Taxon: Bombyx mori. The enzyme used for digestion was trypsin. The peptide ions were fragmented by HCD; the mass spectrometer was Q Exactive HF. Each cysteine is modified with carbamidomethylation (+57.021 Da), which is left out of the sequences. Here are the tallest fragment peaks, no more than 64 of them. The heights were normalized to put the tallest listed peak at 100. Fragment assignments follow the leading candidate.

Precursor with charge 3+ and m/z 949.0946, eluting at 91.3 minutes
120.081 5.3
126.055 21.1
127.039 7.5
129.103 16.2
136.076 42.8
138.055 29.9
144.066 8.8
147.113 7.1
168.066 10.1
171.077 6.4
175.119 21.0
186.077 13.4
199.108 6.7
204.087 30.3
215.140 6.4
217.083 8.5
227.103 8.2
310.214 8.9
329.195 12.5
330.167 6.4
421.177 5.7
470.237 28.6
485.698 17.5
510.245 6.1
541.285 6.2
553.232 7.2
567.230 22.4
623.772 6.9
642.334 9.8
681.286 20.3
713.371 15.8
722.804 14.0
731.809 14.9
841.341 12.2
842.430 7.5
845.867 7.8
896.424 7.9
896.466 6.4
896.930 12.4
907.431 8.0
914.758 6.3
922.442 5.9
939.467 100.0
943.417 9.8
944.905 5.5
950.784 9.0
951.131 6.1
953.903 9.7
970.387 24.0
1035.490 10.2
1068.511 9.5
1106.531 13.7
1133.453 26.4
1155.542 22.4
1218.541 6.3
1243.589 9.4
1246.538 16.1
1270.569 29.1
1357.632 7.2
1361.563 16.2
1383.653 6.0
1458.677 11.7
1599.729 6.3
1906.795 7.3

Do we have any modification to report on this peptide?
No, nothing to report.

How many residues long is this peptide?
The peptide is 24 residues long.

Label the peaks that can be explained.
136.076 immonium Y, 175.119 y1+, 199.108 int EP-CO, 215.140 int TL, 217.083 int SE, 227.103 int EP, 330.167 int IDT, 421.177 b7++, 470.237 y8++, 485.698 b8++, 510.245 b4+, 541.285 y4+, 567.230 b9++, 623.772 b10++, 642.334 y5+, 681.286 b11++, 713.371 y6+, 722.804 b12-H2O++, 731.809 b12++, 841.341 b7+, 845.867 b14++, 922.442 y8-NH3+, 939.467 y8+, 943.417 prec-NH3+++, 944.905 b16-H2O++, 953.903 b16++, 970.387 b8+, 1068.511 y9+, 1133.453 b9+, 1155.542 y10+, 1218.541 a10+, 1246.538 b10+, 1270.569 y11+, 1361.563 b11+, 1383.653 y12+, 1599.729 y14+, 1906.795 b16+

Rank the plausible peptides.
TRHDSEDEYIDTLDSEPEATTQHR
ID confidence: very strong, 99%
Runners-up: none found

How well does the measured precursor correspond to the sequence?
The theoretical value, m/z 949.0884, yields a relative error of +6.5 ppm.

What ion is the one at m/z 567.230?
The peak at m/z 567.230 is the ion b9++, which here means the first 9 residues (TRHDSEDEY), charge 2+.